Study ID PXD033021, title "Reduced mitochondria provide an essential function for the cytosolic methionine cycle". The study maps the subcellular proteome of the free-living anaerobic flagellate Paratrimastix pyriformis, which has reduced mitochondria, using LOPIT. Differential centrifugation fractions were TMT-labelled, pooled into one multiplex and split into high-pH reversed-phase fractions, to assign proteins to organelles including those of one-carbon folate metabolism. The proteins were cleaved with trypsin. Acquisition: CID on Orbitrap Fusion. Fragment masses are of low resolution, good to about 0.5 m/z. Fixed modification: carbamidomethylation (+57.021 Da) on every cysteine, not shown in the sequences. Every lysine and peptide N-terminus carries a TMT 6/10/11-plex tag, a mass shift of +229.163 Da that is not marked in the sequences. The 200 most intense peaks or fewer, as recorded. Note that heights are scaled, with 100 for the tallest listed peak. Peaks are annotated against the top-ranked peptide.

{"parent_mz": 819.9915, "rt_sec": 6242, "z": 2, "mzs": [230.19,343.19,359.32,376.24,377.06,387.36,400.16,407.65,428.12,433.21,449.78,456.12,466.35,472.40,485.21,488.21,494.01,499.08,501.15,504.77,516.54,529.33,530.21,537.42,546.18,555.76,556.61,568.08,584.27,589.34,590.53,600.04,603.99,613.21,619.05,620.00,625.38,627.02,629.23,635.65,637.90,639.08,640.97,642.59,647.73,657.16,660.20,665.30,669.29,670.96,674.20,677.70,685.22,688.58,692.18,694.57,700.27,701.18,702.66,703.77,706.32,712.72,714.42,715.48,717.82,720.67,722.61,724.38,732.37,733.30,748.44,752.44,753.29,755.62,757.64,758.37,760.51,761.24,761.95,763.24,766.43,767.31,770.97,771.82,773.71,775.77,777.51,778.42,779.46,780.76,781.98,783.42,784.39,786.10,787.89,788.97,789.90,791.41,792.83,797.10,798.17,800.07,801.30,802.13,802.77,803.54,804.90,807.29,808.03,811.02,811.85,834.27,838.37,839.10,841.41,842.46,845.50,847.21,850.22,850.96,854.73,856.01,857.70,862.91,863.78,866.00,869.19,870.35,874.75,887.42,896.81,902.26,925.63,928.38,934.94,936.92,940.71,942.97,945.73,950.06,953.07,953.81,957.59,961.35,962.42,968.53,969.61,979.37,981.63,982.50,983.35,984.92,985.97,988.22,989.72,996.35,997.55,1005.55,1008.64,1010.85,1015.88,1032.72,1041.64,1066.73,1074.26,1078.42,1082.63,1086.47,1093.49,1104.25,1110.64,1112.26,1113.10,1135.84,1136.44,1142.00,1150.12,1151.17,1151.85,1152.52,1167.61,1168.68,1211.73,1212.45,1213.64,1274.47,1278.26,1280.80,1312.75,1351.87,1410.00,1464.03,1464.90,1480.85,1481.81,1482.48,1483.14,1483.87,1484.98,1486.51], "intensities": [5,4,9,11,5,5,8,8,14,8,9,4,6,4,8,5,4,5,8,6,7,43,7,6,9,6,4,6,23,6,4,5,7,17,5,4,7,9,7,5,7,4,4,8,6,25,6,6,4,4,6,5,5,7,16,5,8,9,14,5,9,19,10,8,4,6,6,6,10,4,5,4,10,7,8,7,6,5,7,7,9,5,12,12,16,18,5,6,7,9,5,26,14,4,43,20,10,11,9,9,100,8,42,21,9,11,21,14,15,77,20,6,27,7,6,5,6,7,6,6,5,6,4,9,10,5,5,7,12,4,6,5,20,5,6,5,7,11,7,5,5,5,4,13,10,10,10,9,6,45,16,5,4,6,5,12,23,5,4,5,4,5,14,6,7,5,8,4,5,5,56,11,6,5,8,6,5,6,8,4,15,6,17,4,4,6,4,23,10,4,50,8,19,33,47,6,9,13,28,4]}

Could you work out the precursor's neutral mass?
Mass (neutral) 1637.968 Da, computed as (m/z − 1.00728) × 2.

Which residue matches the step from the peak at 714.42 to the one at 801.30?
The residue matching the gap of 86.88 is serine (S), residue mass 87.03.

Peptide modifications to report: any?
No, there is none to report.

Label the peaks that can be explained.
[(359.32, "y3"), (400.16, "a2"), (428.12, "b2"), (472.40, "y4"), (529.33, "y5 or b3"), (642.59, "y6"), (657.16, "y13 2+ or b4"), (714.42, "b5"), (783.42, "b6-H2O"), (801.30, "b6"), (802.13, "b6 M+1"), (811.02, "precursor-H2O 2+"), (838.37, "y8"), (925.63, "y9"), (982.50, "y10"), (983.35, "y10 M+1"), (997.55, "b8"), (1110.64, "y11"), (1167.61, "b10"), (1168.68, "b10 M+1"), (1211.73, "y12"), (1280.80, "b11"), (1312.75, "y13"), (1351.87, "b12"), (1464.90, "b13")]

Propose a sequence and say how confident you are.
PTTQGSPVLGIAIR, probability 0.99

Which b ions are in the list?
b2, b5, b6, b8, b10, b11, b12 and b13.

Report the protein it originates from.
Cation-transporting ATPase (PAPYR_2461, A0ABQ8UPB3), residues 386 to 399.

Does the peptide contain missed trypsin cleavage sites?
Count: 0.